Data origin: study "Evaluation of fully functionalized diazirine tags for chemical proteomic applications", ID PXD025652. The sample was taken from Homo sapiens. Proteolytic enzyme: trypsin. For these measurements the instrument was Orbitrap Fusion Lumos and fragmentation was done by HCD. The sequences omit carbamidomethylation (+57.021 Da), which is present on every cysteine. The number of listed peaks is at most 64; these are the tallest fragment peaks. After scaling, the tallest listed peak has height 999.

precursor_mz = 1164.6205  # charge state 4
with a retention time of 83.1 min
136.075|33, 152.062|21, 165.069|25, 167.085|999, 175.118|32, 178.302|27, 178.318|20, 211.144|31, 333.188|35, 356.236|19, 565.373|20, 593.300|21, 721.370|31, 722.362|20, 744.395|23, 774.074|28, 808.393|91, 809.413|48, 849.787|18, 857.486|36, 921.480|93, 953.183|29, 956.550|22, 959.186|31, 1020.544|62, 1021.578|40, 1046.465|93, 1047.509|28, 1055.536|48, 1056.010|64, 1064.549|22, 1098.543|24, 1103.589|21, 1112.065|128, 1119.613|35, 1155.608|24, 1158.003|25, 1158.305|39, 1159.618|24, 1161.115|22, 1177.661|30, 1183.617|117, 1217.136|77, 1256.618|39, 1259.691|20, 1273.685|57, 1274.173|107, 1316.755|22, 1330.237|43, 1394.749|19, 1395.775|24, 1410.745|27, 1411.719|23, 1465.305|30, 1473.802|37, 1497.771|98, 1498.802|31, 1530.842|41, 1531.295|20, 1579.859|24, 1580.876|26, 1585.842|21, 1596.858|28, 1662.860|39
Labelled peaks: y1 +R at 175.118, y3 +SA at 333.188, y5 +M[+15.9949]L at 593.300, y6 +Q at 721.370, y7 +S at 808.393, y8 +I at 921.480, y9 +V at 1020.544, y10 +Y at 1183.617, y12 +NL at 1410.745, y14 +VS at 1596.858, b8 at 1046.465, b10 +PI at 1256.618, b12 +KL at 1497.771, b17++ at 1055.536, b18++ +I at 1112.065, b19+++ +P at 774.074, b20++ +I at 1217.136, b21++ +I at 1273.685, b22++ +L at 1330.237, b23++ +Q[+0.9840] at 1394.749, b24+++ +S at 959.186, b25++ +A at 1473.802, b27++ +LV at 1579.859, b30+++ +SNL at 1158.305, y8-CH4SO at 857.486, y9-CH4SO at 956.550, y10-CH4SO at 1119.613, y20-NH3++ at 1103.589, imm. Y at 136.075
Candidate: YRGQYNTYPIKLFYTSNIPIILQ[+0.9840]SALVSNLYVISQM[+15.9949]LSAR - 0.50 or YRGQYNTYPIKLFYTSNIPIILQSALVSNLYVISQM[+15.9949]LSAR via the M+1 peak - 0.45
Deamidation and a 13C precursor both add about 1 Da.
Protein match: Protein transport protein Sec61 subunit alpha isoform 1 (SEC61A1, P61619) | Measured neutral mass: 4654.453 Da